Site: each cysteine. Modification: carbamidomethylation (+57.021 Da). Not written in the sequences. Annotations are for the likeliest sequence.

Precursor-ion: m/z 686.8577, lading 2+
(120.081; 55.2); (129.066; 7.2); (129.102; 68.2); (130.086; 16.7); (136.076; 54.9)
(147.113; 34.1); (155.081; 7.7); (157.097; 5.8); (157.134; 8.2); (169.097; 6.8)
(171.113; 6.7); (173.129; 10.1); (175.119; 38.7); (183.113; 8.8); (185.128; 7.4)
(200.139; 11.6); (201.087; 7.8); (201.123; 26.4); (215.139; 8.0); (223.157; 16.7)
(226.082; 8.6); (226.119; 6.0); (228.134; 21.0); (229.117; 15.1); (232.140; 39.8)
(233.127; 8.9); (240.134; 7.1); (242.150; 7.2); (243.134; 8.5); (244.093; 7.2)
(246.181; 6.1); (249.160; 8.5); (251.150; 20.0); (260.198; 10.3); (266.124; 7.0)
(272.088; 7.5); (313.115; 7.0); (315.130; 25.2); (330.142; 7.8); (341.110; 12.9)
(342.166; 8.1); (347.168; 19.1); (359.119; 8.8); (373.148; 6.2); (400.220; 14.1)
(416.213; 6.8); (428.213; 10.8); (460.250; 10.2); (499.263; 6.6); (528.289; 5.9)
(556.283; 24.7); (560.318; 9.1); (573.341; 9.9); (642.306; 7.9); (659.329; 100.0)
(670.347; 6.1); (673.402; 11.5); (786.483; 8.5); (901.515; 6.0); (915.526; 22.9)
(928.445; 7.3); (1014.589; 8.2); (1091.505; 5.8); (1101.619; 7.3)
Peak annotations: 175.119 y1; 232.140 y2; 347.168 y3; 460.250 y4; 573.341 y5; 901.515 y8; 229.117 b2; 330.142 y3-NH3; 201.123 a2
What it could be:
- VEENSQIIIN(deam)GR	confident
Modifications: deamidation on N10; Precursor mass error: +1.0 ppm; Intensity explained: 18%; Bond coverage: 7 of 11; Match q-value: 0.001; Observed mass: 1371.701 Da

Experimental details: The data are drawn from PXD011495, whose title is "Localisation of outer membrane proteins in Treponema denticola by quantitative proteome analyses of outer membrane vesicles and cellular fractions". Sample species: Treponema denticola ATCC 35405. Recorded for this sample: strain: ATCC 35405. The peptides come from proteins digested with trypsin. Instrument used: Q Exactive.